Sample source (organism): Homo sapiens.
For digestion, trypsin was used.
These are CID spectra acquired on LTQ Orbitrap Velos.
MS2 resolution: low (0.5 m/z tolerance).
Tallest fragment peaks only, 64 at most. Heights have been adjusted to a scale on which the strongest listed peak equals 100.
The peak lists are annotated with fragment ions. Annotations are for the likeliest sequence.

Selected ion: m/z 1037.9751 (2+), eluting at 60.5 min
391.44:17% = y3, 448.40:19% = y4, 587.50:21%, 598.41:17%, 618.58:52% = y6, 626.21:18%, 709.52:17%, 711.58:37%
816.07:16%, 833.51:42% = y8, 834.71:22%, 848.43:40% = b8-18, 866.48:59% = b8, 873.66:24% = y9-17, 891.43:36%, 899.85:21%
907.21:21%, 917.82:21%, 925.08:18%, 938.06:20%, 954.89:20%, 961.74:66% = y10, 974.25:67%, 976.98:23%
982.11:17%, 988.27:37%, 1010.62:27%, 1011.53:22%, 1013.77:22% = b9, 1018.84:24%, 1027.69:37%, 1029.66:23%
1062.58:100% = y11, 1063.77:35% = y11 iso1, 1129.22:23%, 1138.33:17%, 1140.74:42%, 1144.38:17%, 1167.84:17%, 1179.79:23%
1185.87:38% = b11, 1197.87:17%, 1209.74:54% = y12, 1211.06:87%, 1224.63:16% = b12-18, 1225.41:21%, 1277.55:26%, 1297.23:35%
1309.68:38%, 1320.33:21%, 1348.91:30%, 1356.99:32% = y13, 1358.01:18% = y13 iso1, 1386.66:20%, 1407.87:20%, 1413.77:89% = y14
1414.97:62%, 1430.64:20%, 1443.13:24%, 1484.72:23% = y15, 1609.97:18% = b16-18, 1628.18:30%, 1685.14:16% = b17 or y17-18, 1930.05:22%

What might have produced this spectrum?
1. DQEM[Oxidation]AAGFFTAGSQGLGPFK (confidence 99%)